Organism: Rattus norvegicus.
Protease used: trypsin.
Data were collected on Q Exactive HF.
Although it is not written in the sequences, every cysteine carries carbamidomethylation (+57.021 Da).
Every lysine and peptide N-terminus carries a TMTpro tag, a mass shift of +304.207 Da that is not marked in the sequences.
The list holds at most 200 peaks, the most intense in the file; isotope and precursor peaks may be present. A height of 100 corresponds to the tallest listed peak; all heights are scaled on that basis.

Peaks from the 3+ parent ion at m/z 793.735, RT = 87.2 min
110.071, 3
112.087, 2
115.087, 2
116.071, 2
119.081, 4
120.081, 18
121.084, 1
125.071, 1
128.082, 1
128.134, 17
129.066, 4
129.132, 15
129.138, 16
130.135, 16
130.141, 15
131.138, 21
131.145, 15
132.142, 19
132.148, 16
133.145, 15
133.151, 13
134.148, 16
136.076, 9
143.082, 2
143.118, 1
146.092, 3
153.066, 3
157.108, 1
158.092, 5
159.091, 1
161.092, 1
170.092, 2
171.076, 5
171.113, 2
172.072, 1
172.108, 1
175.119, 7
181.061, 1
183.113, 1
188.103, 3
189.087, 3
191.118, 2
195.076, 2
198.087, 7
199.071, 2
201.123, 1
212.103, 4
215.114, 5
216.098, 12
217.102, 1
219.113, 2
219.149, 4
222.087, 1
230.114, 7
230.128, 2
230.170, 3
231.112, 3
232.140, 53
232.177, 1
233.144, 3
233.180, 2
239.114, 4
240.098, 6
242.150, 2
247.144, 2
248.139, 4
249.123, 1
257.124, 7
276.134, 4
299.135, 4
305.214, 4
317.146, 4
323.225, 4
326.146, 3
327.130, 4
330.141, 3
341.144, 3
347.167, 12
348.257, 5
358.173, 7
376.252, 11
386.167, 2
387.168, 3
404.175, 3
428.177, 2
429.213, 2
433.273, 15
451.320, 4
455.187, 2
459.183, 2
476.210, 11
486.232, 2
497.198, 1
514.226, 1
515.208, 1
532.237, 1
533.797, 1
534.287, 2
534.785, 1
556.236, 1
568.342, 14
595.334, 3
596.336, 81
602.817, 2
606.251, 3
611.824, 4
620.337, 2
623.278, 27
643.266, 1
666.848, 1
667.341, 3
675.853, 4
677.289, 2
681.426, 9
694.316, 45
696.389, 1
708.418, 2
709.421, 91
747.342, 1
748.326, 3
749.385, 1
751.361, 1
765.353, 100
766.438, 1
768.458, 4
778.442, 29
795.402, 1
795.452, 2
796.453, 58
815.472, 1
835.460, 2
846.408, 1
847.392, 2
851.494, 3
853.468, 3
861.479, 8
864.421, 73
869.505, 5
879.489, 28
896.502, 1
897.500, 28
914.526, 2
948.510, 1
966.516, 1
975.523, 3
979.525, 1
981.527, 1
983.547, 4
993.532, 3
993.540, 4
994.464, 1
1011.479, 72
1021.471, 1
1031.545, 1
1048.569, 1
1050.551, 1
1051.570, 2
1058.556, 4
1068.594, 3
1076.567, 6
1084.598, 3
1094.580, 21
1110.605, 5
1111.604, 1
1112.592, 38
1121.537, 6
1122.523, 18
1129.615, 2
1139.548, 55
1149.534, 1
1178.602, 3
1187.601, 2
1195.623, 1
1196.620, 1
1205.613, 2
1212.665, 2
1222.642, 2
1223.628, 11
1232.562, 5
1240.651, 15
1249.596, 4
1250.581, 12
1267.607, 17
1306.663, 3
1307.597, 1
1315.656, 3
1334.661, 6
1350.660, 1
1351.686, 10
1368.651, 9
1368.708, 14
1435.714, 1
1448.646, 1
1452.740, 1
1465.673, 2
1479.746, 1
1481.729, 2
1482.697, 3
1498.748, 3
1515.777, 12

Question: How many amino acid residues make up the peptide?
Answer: The peptide has 19 residues.

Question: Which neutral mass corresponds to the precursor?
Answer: It comes to 2378.183 Da, via (m/z − 1.00728) × 3.

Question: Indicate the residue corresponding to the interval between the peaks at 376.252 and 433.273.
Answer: Subtraction gives 57.021, which matches the residue mass of glycine (G) (57.021).

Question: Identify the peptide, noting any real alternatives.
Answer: AGYLSTNTQQFVAAFEDGR
Posterior probability: 0.99

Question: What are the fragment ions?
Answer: y7 = 765.35 | b4 = 709.42 | b3 = 596.34 | y8 = 864.42 | b5 = 796.45 | y10 = 1139.55 | y2 = 232.14 | y6 = 694.32 | b8 = 1112.59 | b5-H2O = 778.44 | b6 = 897.50 | b6-H2O = 879.49 | y5 = 623.28 | b8-H2O = 1094.58 | reporter = 131.14 | reporter = 132.14 | Imm-F = 120.08 | y10-NH3 = 1122.52 | reporter = 128.13 | y11 = 1267.61 | reporter = 129.14 | reporter = 134.15 | reporter = 130.14 | reporter = 132.15 | b2 = 433.27 | reporter = 129.13 | b9 = 1240.65 | reporter = 133.15 | reporter = 130.14 | reporter = 131.15 | b10 = 1368.71 | a3 = 568.34 | reporter = 133.15 | y3 = 347.17 | b11 = 1515.78 | TN internal = 216.10 | y11-NH3 = 1250.58 | b1 = 376.25 | b9-NH3 = 1223.63 | y4 = 476.21 | b10-NH3 = 1351.69 | Imm-Y = 136.08 | a4 = 681.43 | y12 = 1368.65 | y1 = 175.12 | TQ internal = 230.11 | TQQ internal = 358.17 | QQ internal = 257.12 | TN-H2O internal = 198.09 | y10-H2O = 1121.54 | a6 = 869.51 | y1-NH3 = 158.09 | ST-H2O internal = 171.08 | a1 = 348.26 | y2-NH3 = 215.11 | a5 = 768.46 | TNT-H2O internal = 299.14 | QF internal = 276.13 | QF-CO internal = 248.14 | TQ-H2O internal = 212.10 | y11-H2O = 1249.60 | tag ion = 305.21 | TNT internal = 317.15 | FV-CO internal = 219.15 | y13 = 1482.70 | y5-NH3 = 606.25 | y3-NH3 = 330.14 | y2 iso1 = 233.14 | b11-NH3 = 1498.75 | a8 = 1084.60 | STNT internal = 404.18 | b7-H2O = 993.53 | y7-NH3 = 748.33 | ST internal = 189.09 | TN-CO internal = 188.10 | AA internal = 143.08 | FV internal = 247.14 | b9-H2O = 1222.64 | AF internal = 219.11 | Imm-R-NH3 = 112.09 | y13-NH3 = 1465.67 | AA-CO internal = 115.09 | VA internal = 171.11 | y6-NH3 = 677.29 | AF-CO internal = 191.12 | y8-NH3 = 847.39 | VAA internal = 242.15 | y4-NH3 = 459.18 | ST-CO internal = 161.09 | y7-H2O = 747.34 | LS-H2O internal = 183.11 | LS internal = 201.12 | Imm-F iso1 = 121.08 | y1-H2O = 157.11 | y9-NH3 = 994.46 | y8-H2O = 846.41 | TN internal iso1 = 217.10 | VA-CO internal = 143.12

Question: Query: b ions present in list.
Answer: b1, b2, b3, b4, b5, b6, b8, b9, b10 and b11.

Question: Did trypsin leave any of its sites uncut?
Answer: No, none.

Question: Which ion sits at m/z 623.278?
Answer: m/z 623.278 is assigned as y5, that is, the last 5 residues (FEDGR), charge 1+.

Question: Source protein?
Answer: Plexin-B2 (Plxnb2, A6K7K6), residues 208 to 226.